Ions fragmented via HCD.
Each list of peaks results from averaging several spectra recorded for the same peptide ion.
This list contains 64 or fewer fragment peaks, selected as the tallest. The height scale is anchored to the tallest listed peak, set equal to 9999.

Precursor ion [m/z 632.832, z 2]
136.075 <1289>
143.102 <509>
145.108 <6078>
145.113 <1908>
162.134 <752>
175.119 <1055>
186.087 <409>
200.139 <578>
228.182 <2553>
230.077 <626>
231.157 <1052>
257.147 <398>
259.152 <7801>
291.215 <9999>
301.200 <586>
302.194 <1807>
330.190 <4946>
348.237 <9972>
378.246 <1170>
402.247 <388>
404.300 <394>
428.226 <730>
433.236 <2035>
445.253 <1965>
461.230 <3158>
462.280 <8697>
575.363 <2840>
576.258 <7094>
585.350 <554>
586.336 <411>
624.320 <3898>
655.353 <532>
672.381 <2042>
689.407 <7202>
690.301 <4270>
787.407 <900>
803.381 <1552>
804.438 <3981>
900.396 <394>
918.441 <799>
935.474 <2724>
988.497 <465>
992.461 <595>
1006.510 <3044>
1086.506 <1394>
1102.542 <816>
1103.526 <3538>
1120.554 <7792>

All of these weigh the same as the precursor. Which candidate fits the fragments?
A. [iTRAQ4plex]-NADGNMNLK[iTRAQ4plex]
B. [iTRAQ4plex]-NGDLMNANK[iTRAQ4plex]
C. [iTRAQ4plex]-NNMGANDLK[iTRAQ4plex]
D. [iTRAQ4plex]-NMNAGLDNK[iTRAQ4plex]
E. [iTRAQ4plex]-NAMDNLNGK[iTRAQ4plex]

(E)
Matched b and y fragment ions: 6 for A, 3 for B, 4 for C, 3 for D and 14 for E.

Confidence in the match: firm, 99%
Identified fragments: 291.22 y1+ | 348.24 y2+ | 462.28 y3+ | 575.36 y4+ | 689.41 y5+ | 804.44 y6+ | 935.47 y7+ | 1006.51 y8+ | 259.15 b1+ | 330.19 b2+ | 461.23 b3+ | 576.26 b4+ | 690.30 b5+ | 803.38 b6+ | 445.25 y3-NH3+ | 672.38 y5-NH3+ | 787.41 y6-NH3+ | 918.44 y7-NH3+ | 988.50 y8-H2O+ | 900.40 b7-NH3+ | 231.16 a1+ | 302.19 a2+ | 433.24 a3+ | 624.32 prec-NH3++ | 230.08 internal DN | 145.11 whole tag